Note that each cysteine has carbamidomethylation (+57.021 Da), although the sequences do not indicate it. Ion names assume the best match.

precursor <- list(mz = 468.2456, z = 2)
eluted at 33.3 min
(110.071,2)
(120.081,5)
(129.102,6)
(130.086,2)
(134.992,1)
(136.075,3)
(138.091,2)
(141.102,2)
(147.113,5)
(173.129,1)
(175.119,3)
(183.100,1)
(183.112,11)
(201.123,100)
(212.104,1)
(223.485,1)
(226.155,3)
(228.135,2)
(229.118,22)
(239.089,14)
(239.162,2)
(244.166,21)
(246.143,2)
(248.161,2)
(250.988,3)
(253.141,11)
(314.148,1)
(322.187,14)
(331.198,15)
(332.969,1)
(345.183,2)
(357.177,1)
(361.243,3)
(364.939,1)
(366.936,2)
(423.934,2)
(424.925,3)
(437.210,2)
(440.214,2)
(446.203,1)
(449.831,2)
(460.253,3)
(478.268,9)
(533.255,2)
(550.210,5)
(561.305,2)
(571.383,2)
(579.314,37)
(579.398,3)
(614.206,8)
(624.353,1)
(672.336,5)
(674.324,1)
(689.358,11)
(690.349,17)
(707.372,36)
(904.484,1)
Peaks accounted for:
a2: 201.12
y5: 579.31
y6: 707.37
b2: 229.12
y2: 244.17
y6-NH3: 690.35
y3: 331.20
y6-H2O: 689.36
y4: 478.27
y1-H2O: 129.10
y1: 147.11
immonium F: 120.08
y2-H2O: 226.16
y4-H2O: 460.25
y1-NH3: 130.09
y6-H2O 2+: 345.18
y5-H2O: 561.31
b4-H2O: 440.21
b3: 357.18
Candidate sequences:
1. DLQTFSPK, near certain
Modified residues: none; Molecular formula: C42H66N10O14; Theoretical neutral mass: 934.4760 Da; Species: Homo sapiens

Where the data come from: The sample originates from Homo sapiens. For digestion, trypsin was used. Ion dissociation was performed by HCD.